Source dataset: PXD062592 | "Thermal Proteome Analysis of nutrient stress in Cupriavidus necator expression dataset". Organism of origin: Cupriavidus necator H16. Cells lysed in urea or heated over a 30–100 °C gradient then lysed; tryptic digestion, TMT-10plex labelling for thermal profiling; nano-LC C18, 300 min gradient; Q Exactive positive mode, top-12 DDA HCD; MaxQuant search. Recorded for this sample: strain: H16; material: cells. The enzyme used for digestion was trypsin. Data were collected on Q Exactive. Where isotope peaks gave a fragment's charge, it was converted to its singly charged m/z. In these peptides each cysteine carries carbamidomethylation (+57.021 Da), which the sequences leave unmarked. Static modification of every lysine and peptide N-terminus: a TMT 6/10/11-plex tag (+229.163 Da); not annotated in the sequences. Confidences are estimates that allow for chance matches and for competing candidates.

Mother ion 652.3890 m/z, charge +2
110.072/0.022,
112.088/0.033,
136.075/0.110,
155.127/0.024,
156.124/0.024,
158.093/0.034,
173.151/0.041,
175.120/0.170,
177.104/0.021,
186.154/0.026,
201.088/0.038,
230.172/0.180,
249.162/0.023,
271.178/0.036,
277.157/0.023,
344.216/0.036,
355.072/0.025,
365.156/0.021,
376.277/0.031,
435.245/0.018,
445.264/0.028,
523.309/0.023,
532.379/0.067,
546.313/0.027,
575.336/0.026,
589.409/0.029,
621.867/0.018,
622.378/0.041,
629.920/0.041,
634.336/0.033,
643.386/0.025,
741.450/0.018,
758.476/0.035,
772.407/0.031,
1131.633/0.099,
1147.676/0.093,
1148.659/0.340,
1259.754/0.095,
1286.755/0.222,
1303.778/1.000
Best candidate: NTTPEKR
Confidence in the match: likely, 80%
Runners-up: something else (unlikely, 20%)
Observed mass: 1302.763 Da
Ions assigned: y1 (175.120) | y2 (532.379) | y4 (758.476) | b1 (344.216) | b2 (445.264) | b3 (546.313) | b5 (772.407) | y1-NH3 (158.093) | y4-NH3 (741.450) | prec-H2O++ (643.386) | prec (1303.778) | imm R-NH3 (112.088) | cleaved tag (230.172)